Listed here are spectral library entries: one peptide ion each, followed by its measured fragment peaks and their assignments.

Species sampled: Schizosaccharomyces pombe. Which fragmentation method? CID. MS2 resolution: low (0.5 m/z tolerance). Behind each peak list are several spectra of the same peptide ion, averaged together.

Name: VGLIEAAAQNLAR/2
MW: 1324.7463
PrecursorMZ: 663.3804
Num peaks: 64
246.20 26 y2
270.20 9 b3
355.30 12 a4
359.40 12
383.30 10 b4
473.30 62 y4
484.30 11 a5
494.20 9 b5-H2O
512.40 15 b5
523.20 9
528.90 12 y10²⁺
541.30 8
555.30 18 a6
565.20 10
576.50 12
583.30 32 b6 or y5-H2O
584.30 13
601.40 76 y5
605.30 9
609.40 11
610.20 9
626.30 21
627.40 39
628.40 27
632.40 11
636.30 42 b7-H2O
637.30 17 b7-H2O 13C
641.00 16
642.50 15
643.10 9
644.60 23
645.90 26
646.50 15
647.60 9
648.20 12
648.90 8
651.20 18
651.60 21
652.70 14
653.70 40
655.00 50
672.40 19 y6
697.40 9 a8
707.40 10 b8-H2O
725.40 41 b8
726.50 13 b8 13C
743.40 94 y7
744.50 11 y7 13C
814.40 89 y8
815.50 13 y8 13C
853.40 43 b9
854.40 10 b9 13C
862.50 14
926.60 10
943.50 100 y9
944.40 16 y9 13C
967.50 11 b10
1056.60 16 y10
1063.60 14 b11-NH3
1080.50 58 b11
1081.60 15 b11 13C
1134.60 14 b12-NH3
1151.60 38 b12
1152.50 12 b12 13C
Assignment confidence: near certain, 99%

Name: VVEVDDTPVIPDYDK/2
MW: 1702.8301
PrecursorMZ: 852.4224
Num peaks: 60
328.20 2 b3
425.30 3
427.30 2 b4
491.20 2
509.40 1
540.30 2
542.30 3 b5
558.40 1
619.30 3 y5-H2O
621.20 1
637.30 100 y5
638.30 10 y5 13C
641.40 1
657.30 2 b6
659.30 2
720.30 3
733.00 1
737.80 2
740.30 5 b7-H2O
744.40 2 y13-H2O²⁺
750.40 11 y6
751.40 2 y6 13C
753.40 4 y13²⁺
758.40 13 b7
759.40 2 b7 13C
808.00 2
816.30 2
817.20 2
831.10 2
834.30 6
835.10 3
839.50 3
843.10 4
869.60 1
871.50 1
936.60 2 b9-H2O
946.50 23 y8
947.50 5 y8 13C
948.60 1
954.40 7 b9
966.50 2
968.50 2
1023.60 1
1039.50 3 a10
1047.50 6 y9
1049.50 16 b10-H2O
1050.50 4 b10-H2O 13C
1067.50 63 b10
1068.50 12 b10 13C
1145.10 1
1162.60 5 y10
1167.40 3
1259.50 2
1277.60 8 y11
1278.60 2 y11 13C
1330.60 4
1376.60 4 y12
1442.50 2
1505.60 2
1557.70 1 b14
Assignment confidence: near certain, 99%